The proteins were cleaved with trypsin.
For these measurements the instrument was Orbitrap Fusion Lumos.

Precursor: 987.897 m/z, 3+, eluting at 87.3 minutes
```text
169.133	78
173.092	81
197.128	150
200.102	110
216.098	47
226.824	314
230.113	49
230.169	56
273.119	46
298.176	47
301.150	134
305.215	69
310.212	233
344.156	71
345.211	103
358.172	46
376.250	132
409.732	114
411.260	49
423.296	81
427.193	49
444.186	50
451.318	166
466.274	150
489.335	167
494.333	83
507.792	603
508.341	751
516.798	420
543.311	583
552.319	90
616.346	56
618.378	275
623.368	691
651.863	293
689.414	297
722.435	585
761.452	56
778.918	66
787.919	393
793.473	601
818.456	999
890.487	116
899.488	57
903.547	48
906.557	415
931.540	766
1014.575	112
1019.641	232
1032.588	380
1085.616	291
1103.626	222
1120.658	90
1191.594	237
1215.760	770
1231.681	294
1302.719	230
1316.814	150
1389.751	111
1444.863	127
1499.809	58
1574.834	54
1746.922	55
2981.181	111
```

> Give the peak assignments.
169.13 internal PV-CO; 173.09 internal TA; 197.13 internal PV; 200.10 internal AQ; 216.10 internal SQ; 230.11 internal GAT; 273.12 internal SQG; 298.18 internal TPV; 301.15 internal TAQ; 305.22 intact tag; 310.21 internal PVL; 344.16 internal ASQG; 358.17 internal AQAS; 376.25 b1; 411.26 internal TPVL; 423.30 internal PVLL; 451.32 y1; 489.34 b2; 494.33 internal PVLLA; 508.34 y2; 618.38 b3; 623.37 y3; 689.41 b4; 722.44 y4; 793.47 y5; 818.46 b5; 903.55 a6; 906.56 y6; 931.54 b6; 1014.58 b7-H2O; 1019.64 y7; 1032.59 b7; 1085.62 b8-H2O; 1103.63 b8; 1215.76 y9; 1231.68 b9; 1302.72 b10; 1316.81 y10; 1389.75 b11; 1444.86 y12; 1499.81 b12-H2O; 1574.83 b13; 1746.92 b15

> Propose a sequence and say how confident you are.
(+304.21)-AIEAEITAQASQGATPVLLAVDGK(+304.21)
Assignment confidence: very strong, 99%

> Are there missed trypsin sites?
No.

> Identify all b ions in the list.
b1, b2, b3, b4, b5, b6, b7, b8, b9, b10, b11, b13 and b15.

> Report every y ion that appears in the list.
y1, y2, y3, y4, y5, y6, y7, y9, y10 and y12.